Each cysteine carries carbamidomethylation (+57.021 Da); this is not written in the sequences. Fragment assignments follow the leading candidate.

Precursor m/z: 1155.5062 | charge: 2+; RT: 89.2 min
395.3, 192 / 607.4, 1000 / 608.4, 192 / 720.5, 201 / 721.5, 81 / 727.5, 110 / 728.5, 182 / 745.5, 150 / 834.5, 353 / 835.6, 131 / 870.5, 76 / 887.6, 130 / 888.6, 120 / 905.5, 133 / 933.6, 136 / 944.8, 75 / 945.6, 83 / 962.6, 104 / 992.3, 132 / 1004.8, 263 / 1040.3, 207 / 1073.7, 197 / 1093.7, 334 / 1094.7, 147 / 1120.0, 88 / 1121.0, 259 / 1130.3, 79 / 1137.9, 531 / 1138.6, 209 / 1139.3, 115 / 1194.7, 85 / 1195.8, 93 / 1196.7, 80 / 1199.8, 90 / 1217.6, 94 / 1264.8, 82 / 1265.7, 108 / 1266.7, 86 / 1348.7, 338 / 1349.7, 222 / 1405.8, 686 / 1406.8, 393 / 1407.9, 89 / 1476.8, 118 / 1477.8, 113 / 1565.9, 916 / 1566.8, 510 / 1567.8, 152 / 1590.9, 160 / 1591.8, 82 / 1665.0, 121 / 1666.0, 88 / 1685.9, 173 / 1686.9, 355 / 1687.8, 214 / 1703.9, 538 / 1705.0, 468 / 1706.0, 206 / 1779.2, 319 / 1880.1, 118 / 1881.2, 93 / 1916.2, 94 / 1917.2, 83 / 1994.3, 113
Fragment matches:
y3: 395.3
y5: 607.4
y5 isotope: 608.4
y6: 720.5
y6 isotope: 721.5
b8-H2O: 727.5
b8-NH3: 728.5
b8: 745.5
y7: 834.5
y7 isotope: 835.6
b9-H2O: 887.6
b9: 905.5
y8: 933.6
b10-NH3: 945.6
b10: 962.6
y19 2+: 1004.8
y20 2+: 1040.3
y9: 1093.7
y9 isotope: 1094.7
y10: 1194.7
b13: 1217.6
y12: 1348.7
y12 isotope: 1349.7
y13: 1405.8
y13 isotope: 1406.8
b15: 1476.8
b15 isotope: 1477.8
y14: 1565.9
y14 isotope: 1566.8
b16: 1590.9
b16 isotope: 1591.8
y15: 1665.0
y15 isotope: 1666.0
b17-H2O: 1685.9
b17-NH3: 1686.9
b17-NH3 isotope: 1687.8
b17: 1703.9
b17 isotope: 1705.0
y17: 1880.1
y17 isotope: 1881.2
First choice: CAAGATNVCGPGTCVNLPDGYR
Confidence: very strong, 99%
Modifications: only the fixed ones
Formula: C93H148N30O33S3
Monoisotopic mass: 2308.9987 Da
Precursor error: -0.4 ppm
Explained intensity: 74%
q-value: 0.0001
Observed mass: 2308.998 Da
Order taken from the database: C1-A2, G4-A5, T6-N7, P11-G12, P18-D19, G20-R22

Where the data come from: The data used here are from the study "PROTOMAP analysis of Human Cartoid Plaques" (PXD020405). In terms of species, the sample is from Homo sapiens. 100 µg protein extract separated on 10% SDS-PAGE; each lane cut into 22 bands, in-gel trypsin digestion; label-free LC-MS/MS on LTQ or LTQ Orbitrap Velos. Sample conditions: material: carotid atherosclerotic plaque tissue; clinical group: carotid atherosclerosis; method: SDS-PAGE in-gel tryptic digest, label-free LC-MS/MS; fraction: gel band 1. Proteolytic enzyme: trypsin. The fragments were produced by CID. The fragment scans are low resolution (about ±0.5 m/z).